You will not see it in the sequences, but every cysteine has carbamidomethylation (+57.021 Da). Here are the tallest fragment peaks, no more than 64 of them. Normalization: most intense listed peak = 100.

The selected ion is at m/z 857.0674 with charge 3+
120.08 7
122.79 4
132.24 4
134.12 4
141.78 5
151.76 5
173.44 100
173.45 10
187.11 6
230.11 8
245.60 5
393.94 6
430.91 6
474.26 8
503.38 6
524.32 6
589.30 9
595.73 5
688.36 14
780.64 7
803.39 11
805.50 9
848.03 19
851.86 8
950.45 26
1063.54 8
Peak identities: [(474.26, "y4"), (589.30, "y5"), (688.36, "y6"), (803.39, "y7"), (950.45, "y8"), (1063.54, "y9"), (187.11, "b2"), (120.08, "F immonium")]
Proposed peptide: SVGLMNLETNNSDMLFDVDGELR
Reliability: 0.90
PTMs: none | Precursor mass error: -1.3 ppm | Backbone bonds with an ion: 7 of 22 | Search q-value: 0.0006 | Precursor neutral mass: 2568.180 Da

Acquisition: The sample was obtained from Mus musculus. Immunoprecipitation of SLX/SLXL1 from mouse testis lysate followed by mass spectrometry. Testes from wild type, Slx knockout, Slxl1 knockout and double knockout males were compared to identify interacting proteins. Conditions of this sample: material: testis lysate; treatment: SLX/SLXL1 antibody immunoprecipitation. The protease used was trypsin. Fragmentation: HCD.